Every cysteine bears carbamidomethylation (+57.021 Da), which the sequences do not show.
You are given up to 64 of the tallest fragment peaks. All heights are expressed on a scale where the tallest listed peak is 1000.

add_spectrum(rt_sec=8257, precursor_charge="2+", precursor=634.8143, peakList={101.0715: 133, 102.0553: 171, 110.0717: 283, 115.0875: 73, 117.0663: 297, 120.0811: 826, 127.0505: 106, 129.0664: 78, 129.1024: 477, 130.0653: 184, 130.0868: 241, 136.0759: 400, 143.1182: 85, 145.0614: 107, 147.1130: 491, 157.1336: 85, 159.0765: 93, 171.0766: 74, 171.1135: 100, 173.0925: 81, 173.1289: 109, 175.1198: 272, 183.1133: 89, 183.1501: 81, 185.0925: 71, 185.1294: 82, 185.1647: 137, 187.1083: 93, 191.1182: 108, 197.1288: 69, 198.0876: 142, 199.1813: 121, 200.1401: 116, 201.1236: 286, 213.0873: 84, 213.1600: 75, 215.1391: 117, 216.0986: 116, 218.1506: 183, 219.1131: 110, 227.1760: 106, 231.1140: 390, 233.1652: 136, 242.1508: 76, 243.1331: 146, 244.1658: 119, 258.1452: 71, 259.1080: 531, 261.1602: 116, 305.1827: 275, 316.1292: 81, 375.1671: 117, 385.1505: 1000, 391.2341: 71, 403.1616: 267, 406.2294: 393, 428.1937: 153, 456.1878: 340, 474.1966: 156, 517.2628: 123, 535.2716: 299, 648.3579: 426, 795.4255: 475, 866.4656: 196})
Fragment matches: y1 (147.1130), y2 (218.1506), y3 (305.1827), y4 (406.2294), y5 (535.2716), y6 (648.3579), y7 (795.4255), y8 (866.4656), b2 (259.1080), b3 (316.1292), b4 (403.1616), b5 (474.1966), y1-H2O (129.1024), y1-NH3 (130.0868), y2-H2O (200.1401), y2-NH3 (201.1236), y5-H2O (517.2628), b4-H2O (385.1505), b5-H2O (456.1878), a2 (231.1140), a4 (375.1671), internal GS-CO (117.0663), internal GS-H2O (127.0505), internal GS (145.0614), internal SA (159.0765), internal AF-CO (191.1182), internal GSA-H2O (198.0876), internal LE-CO (215.1391), internal GSA (216.0986), internal AF (219.1131), internal FL-CO (233.1652), internal LE (243.1331), internal FL (261.1602), Imm-Q (101.0715), Imm-E (102.0553), Imm-F (120.0811)
Interpretation: (pyro)-QFGSAFLETSAK, 99%
Modifications: cyclisation to pyroglutamate on the N-terminus | Formula: C58H85N13O19 | Monoisotopic mass: 1267.6085 Da | Error: +4.4 ppm | Bond coverage: 10 of 11 | Source protein: Ras-related protein Rap-1 (rap-1, Q18246) | Location: 137-148 | Protein's organism: Caenorhabditis elegans | Measured neutral mass: 1267.614 Da

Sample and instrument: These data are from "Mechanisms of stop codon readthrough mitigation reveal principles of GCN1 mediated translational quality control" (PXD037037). The study's record names Caenorhabditis elegans and Homo sapiens. Digest: trypsin. Mass spectrometer: Q Exactive HF. Fragmentation method: HCD.